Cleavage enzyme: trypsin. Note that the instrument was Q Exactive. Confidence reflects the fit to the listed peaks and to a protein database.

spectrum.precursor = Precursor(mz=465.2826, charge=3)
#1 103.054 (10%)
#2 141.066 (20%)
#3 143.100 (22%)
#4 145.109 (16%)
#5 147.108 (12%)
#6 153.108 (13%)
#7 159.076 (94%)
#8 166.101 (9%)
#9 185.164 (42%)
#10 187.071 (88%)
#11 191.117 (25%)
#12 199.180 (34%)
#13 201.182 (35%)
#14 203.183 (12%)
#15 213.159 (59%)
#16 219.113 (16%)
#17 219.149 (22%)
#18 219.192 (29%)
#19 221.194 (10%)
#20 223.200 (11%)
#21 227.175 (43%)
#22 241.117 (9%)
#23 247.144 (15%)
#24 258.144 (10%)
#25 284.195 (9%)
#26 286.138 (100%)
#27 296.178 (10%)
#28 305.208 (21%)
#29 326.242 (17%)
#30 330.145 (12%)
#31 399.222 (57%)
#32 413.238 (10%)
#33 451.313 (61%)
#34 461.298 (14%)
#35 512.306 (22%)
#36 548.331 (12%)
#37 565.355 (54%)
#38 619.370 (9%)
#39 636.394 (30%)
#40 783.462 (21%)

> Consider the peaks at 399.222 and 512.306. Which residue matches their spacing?
The match is leucine or isoleucine (L/I): gap 113.084, residue mass 113.084.

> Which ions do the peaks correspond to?
451.313 y1 +K[iTRAQ8plex] | 565.355 y2 +N | 636.394 y3 +A | 783.462 y4 +F | 187.071 b2 +DA | 286.138 b3 +V | 399.222 b4 +L | 512.306 b5 +L | 548.331 y2-NH3 | 619.370 y3-NH3 | 159.076 a2 | 258.144 a3 | 185.164 int VL-CO | 191.117 int FA-CO | 199.180 int LL-CO | 213.159 int VL | 219.113 int FA | 219.149 int VF-CO | 227.175 int LL | 247.144 int VF | 284.195 int AVL | 326.242 int VLL

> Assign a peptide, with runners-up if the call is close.
  DAVLLVFANK[iTRAQ8plex] | very high